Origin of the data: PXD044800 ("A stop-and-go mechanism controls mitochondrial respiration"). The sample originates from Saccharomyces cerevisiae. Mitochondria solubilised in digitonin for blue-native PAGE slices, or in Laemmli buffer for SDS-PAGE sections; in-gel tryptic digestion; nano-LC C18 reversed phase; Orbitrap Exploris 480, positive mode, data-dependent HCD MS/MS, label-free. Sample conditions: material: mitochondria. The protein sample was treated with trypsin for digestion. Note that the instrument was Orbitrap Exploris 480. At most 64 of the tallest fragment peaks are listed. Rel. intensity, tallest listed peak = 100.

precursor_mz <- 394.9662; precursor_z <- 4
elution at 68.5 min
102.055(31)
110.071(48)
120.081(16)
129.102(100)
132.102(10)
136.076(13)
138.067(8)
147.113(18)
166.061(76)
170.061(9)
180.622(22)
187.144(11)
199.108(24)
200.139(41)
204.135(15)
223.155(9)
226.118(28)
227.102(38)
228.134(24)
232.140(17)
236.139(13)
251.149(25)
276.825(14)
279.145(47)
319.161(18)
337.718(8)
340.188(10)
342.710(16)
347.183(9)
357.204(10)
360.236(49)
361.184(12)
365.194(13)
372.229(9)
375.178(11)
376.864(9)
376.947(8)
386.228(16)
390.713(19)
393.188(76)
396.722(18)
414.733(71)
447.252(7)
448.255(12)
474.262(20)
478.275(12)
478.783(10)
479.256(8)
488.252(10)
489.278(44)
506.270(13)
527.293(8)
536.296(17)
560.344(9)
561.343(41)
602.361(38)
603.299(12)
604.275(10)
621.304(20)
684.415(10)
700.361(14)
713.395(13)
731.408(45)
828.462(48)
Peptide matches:
* [Formyl]-HINIDKPELEGRK (65%)
Fragment annotation: 102.06 is immonium E | 110.07 is immonium H | 129.10 is y1-H2O | 138.07 is a1 | 147.11 is y1 | 166.06 is b1 | 180.62 is y3²⁺ | 199.11 is int(PE-CO) | 200.14 is int(IN-CO) | 227.10 is int(PE) | 228.13 is int(IN) | 236.14 is y4-H2O²⁺ | 251.15 is a2 | 276.83 is y7³⁺ | 279.15 is b2 | 340.19 is int(PEL) | 357.20 is y6-H2O²⁺ | 360.24 is y3 | 365.19 is a3 | 375.18 is b3-H2O | 390.71 is precursor-NH3⁴⁺ | 393.19 is b3 | 414.73 is y7²⁺ | 478.28 is a4 | 478.78 is y8²⁺ | 488.25 is b8²⁺ | 489.28 is y4 | 506.27 is b4 | 527.29 is y9-H2O²⁺ | 536.30 is y9²⁺ | 602.36 is y5 | 603.30 is b5-H2O | 604.28 is b5-NH3 | 621.30 is b5 | 713.40 is y6-H2O | 731.41 is y6 | 828.46 is y7